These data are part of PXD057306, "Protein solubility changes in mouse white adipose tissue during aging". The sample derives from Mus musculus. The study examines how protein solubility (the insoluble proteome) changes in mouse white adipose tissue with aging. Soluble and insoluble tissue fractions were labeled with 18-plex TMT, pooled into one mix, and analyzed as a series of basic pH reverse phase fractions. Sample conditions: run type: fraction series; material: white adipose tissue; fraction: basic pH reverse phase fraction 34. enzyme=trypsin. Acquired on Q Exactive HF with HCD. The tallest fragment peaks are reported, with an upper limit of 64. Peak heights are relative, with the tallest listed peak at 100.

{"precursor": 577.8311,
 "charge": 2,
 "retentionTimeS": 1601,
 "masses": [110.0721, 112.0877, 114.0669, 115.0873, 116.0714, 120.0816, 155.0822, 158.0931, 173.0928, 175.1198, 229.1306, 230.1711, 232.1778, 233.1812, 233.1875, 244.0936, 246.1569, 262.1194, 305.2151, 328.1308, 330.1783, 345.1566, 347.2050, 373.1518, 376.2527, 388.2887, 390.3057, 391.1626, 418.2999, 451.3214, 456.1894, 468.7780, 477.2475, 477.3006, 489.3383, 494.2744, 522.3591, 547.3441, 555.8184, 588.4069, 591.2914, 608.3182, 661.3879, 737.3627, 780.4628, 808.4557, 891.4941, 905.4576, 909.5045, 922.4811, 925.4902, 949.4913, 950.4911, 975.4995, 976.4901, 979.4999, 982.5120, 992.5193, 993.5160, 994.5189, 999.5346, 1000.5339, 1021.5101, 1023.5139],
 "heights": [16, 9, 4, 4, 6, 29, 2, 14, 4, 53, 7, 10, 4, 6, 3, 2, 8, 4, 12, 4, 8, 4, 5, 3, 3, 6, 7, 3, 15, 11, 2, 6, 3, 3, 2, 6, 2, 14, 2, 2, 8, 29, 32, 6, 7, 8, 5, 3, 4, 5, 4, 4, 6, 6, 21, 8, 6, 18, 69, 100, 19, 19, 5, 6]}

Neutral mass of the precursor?
1153.648 Da [(m/z − 1.00728) × 2].

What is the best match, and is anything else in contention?
* [TMTpro]-LENFTAR (confidence 99%)

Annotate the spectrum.
175.12 is y1; 246.16 is y2; 347.21 is y3; 494.27 is y4; 608.32 is y5; 737.36 is y6; 418.30 is b1; 547.34 is b2; 661.39 is b3; 808.46 is b4; 909.50 is b5; 158.09 is y1-NH3; 229.13 is y2-NH3; 330.18 is y3-NH3; 477.25 is y4-NH3; 591.29 is y5-NH3; 891.49 is b5-H2O; 390.31 is a1; 780.46 is a4; 373.15 is ENF-H2O internal; 391.16 is ENF internal; 112.09 is immonium R-NH3; 120.08 is immonium F; 305.22 is whole tag